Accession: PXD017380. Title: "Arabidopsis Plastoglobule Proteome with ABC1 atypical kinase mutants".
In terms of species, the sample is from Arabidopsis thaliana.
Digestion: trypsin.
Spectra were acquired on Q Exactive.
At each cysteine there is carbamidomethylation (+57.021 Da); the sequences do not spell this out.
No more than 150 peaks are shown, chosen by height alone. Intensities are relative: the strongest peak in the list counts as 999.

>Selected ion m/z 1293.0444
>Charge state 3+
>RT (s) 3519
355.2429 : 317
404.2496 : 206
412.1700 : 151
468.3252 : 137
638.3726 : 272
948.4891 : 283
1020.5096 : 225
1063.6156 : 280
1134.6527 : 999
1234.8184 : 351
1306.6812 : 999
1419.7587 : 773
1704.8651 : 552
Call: IIQLPQGELAAPTNDINTTVALALLTSVAYFYAGLSK
Conf.: 60%
Runners-up: n/a
Assignments: 404.2496 y4, 468.3252 b4, 948.4891 y8, 1063.6156 b10, 1134.6527 b11, 1306.6812 y12, 1419.7587 y13